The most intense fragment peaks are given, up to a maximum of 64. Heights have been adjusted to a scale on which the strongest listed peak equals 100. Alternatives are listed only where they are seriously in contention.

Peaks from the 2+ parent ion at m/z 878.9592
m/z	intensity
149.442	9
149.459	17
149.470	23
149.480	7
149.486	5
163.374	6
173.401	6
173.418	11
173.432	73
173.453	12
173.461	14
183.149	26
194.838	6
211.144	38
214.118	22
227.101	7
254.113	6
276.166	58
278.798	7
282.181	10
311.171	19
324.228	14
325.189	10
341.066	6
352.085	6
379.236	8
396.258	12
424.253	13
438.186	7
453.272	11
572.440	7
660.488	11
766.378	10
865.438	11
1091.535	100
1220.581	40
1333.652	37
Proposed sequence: VNPLIEPEVFVEDTR (high)
Monoisotopic mass: 1755.9043 Da
Explained intensity: 62%
Backbone bonds with an ion: 8 of 14
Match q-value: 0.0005
Protein's organism: Clostridioides difficile
Stretches of unproven order: V1-N2, P7-E8, F10-D13, T14-R15
Ion assignments: 276.17: y2, 766.38: y6, 865.44: y7, 1091.54: y9, 1220.58: y10, 1333.65: y11, 214.12: b2, 311.17: b3, 424.25: b4, 396.26: a4, 183.15: PL-CO internal, 211.14: PL internal, 227.10: EP internal, 324.23: PLI internal, 325.19: NPL internal, 453.27: PLIE internal

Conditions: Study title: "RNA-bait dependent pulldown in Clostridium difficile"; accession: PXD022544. The sample was prepared from Clostridioides difficile 630. The sample: strain: 630; material: cell lysate; extract: RNA-bait pull-down eluate (streptavidin beads). Protein cleavage by trypsin. Fragmentation was carried out by HCD, with Orbitrap Fusion as the instrument.